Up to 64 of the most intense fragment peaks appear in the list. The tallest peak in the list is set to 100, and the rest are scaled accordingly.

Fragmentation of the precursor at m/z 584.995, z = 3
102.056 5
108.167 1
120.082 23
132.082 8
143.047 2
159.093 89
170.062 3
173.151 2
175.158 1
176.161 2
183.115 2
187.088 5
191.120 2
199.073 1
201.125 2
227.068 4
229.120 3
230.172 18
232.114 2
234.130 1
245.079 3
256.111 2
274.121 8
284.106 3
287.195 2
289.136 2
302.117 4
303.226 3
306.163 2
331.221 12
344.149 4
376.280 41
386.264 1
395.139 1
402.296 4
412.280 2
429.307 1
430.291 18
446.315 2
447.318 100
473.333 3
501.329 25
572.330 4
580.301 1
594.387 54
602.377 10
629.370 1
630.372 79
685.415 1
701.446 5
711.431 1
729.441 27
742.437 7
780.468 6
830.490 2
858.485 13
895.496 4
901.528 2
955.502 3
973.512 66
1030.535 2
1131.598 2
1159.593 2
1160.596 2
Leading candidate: [TMT6plex]-TVAEVQ[Deamidated]DWFAK[TMT6plex], probability 99%
PTMs: a TMT 6/10/11-plex tag on the N-terminus, deamidation on Q6 and a TMT 6/10/11-plex tag on K11 | Chemical formula: C76[13C]8H127N15[15N]2O23 | Calculated mass: 1751.9500 Da | Bond coverage: 10 of 10 | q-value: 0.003 | Taxon: Desulfitobacterium hafniense | Observed mass: 1751.963 Da
Ions assigned:
102.056 5 E immonium
108.167 1 unassigned
120.082 23 F immonium
132.082 8 unassigned
143.047 2 unassigned
159.093 89 W immonium
170.062 3 unassigned
173.151 2 unassigned
175.158 1 unassigned
176.161 2 unassigned
183.115 2 unassigned
187.088 5 unassigned
191.120 2 unassigned
199.073 1 unassigned
201.125 2 EV-28 internal
227.068 4 unassigned
229.120 3 EV internal
230.172 18 intact tag
232.114 2 unassigned
234.130 1 unassigned
245.079 3 Q[Deamidated]D internal
256.111 2 unassigned
274.121 8 DW-28 internal
284.106 3 unassigned
287.195 2 unassigned
289.136 2 unassigned
302.117 4 DW internal
303.226 3 a1
306.163 2 unassigned
331.221 12 b1
344.149 4 VQ[Deamidated]D internal
376.280 41 y1
386.264 1 unassigned
395.139 1 unassigned
402.296 4 a2
412.280 2 b2-18
429.307 1 y2-18
430.291 18 b2
446.315 2 unassigned
447.318 100 y2
473.333 3 a3
501.329 25 b3
572.330 4 unassigned
580.301 1 unassigned
594.387 54 y3
602.377 10 a4
629.370 1 unassigned
630.372 79 b4
685.415 1 unassigned
701.446 5 a5
711.431 1 b5-18
729.441 27 b5
742.437 7 unassigned
780.468 6 y4
830.490 2 a6
858.485 13 b6
895.496 4 y5
901.528 2 unassigned
955.502 3 b7-18
973.512 66 b7
1030.535 2 unassigned
1131.598 2 a8
1159.593 2 b8
1160.596 2 b8 isotope

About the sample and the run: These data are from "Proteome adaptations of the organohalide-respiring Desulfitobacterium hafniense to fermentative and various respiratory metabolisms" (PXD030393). Sampled organism(s): Desulfitobacterium hafniense DCB-2. Sample details: strain: DCB-2; material: cells; extract: OFF-Gel peptide fraction; fraction: 01. The peptides come from proteins digested with trypsin. Instrument: Orbitrap Fusion Lumos; fragmentation: HCD.